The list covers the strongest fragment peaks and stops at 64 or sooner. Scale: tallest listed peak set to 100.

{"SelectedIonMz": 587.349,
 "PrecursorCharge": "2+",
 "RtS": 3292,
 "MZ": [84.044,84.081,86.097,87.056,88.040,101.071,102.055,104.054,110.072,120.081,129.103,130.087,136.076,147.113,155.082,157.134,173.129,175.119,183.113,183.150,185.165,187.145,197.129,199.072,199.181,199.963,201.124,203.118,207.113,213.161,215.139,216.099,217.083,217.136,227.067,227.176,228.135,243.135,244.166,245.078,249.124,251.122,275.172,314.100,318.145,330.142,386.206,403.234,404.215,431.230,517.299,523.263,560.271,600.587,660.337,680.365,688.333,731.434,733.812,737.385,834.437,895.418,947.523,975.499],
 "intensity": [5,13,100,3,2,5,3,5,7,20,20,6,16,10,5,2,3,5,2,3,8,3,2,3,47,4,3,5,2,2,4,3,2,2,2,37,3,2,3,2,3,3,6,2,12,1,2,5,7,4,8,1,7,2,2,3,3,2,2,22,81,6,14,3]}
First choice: IILPGYLEGAK
Match probability: 99%
Other candidates: none in contention
Mods: none
Formula: C56H92N12O15
Theoretical neutral mass: 1172.6805 Da
Explained intensity: 76%
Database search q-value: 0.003
Observed mass: 1172.683 Da
Peptide ends: one end was not made by the enzyme
Stretches of unproven order: G9-A10
Ion assignments: E-18 immonium 84.044 | K-17 immonium 84.081 | L/I immonium 86.097 | E immonium 102.055 | y1-18 129.103 | y1-17 130.087 | Y immonium 136.076 | y1 147.113 | int(PG) 155.082 | a2 199.181 | y2-17 201.124 | int(LE-28) 215.139 | b2 227.176 | int(LE) 243.135 | y3 275.172 | int(PGY) 318.145 | y4-18 386.206 | y4 404.215 | int(LPGY) 431.230 | y5 517.299 | int(PGYLE) 560.271 | y6 680.365 | y7 737.385 | y8 834.437 | y9 947.523

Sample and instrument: Sample details: organism: Treponema phagedenis; material: cell pellet. The protease here was trypsin. MS used: Q Exactive.